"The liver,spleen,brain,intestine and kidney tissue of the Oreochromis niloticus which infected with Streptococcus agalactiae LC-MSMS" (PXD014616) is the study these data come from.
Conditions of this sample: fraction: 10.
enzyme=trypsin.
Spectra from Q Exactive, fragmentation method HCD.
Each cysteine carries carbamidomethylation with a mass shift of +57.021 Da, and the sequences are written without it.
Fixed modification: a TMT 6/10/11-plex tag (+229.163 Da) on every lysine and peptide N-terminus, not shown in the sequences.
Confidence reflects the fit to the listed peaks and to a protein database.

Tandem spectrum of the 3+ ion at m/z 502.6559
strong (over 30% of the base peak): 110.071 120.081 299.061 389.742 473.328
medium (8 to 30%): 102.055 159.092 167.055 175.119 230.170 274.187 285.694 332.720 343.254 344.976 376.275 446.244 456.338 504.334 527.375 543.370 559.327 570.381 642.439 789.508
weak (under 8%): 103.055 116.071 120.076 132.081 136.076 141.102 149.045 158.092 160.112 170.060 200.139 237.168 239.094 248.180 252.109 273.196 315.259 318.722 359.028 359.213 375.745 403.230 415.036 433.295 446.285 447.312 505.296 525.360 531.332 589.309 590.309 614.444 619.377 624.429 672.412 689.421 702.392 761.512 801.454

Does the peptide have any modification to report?
No.

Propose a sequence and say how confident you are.
IISVFFPPK - 99%

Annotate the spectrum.
120.081 = imm. F; 230.170 = intact tag; 237.168 = y2 2+; 285.694 = y3 2+; 315.259 = a1; 343.254 = b1; 376.275 = y1; 456.338 = b2; 473.328 = y2; 525.360 = b3-H2O; 543.370 = b3; 570.381 = y3; 614.444 = a4; 624.429 = b4-H2O; 642.439 = b4; 761.512 = a5; 789.508 = b5
Probably co-isolated: ESLLELWEVR, 3+, precursor 501.62. Ions: 175.119 = y1; 274.187 = y2; 403.230 = y3; 446.244 = b2; 559.327 = b3; 589.309 = y4; 672.412 = b4; 702.392 = y5; 801.454 = b5